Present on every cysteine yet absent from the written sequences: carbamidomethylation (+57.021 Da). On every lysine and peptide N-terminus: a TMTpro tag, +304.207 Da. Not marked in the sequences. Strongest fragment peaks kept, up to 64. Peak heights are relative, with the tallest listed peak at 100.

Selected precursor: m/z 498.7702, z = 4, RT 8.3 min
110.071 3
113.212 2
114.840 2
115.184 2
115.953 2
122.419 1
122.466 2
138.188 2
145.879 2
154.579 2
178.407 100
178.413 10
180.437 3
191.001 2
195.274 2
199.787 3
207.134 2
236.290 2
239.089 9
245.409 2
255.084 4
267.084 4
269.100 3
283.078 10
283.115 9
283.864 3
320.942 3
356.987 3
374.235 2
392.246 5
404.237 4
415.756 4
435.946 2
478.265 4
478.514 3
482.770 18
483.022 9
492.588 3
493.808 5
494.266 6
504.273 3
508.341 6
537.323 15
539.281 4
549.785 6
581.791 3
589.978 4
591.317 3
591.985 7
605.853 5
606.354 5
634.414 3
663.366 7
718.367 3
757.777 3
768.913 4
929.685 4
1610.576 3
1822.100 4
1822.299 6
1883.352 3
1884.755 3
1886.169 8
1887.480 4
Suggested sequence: SM[Oxidation]QDHSRPPQGK
Estimated probability: 99%
Not ruled out: -
PTMs: oxidation on M2
Theoretical neutral mass: 1991.0504 Da
Precursor error: +0.7 ppm
Share of listed intensity explained: 27%
Cleavages seen: 8 of 11
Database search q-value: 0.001
From protein: Gem-associated protein 5 (GEMIN5, Q8TEQ6)
Species: Homo sapiens
Neutral mass: 1991.052 Da
Peptide ends: one end was not made by the enzyme
Order taken from the database: P8-Q10, G11-K12
Ion assignments: 508.341 y2, 415.756 y5++, 493.808 y6++, 537.323 y7++, 605.853 y8++, 404.237 y8+++, 663.366 y9++, 392.246 b1, 539.281 b2, 718.367 b4-CH4SO, 482.770 p-CH4SO++++, 494.266 p-H2O++++, 110.071 Imm-H, 483.022 p-CH4SO++++ M+1, 606.354 y8++ M+1

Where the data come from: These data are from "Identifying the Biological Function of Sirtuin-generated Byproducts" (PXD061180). Biological source: Homo sapiens. The sample: strain: HCT116; material: cell lysate; extract: soluble fraction after 48-58 °C heat gradient; multiplexed treatments: water control, O-acetyl-ADP-ribose, ADP-ribose, nicotinamide, NAD, AMP (1 mM each). Enzymatic digestion was performed using trypsin. Which instrument and fragmentation? Orbitrap Fusion Lumos and HCD.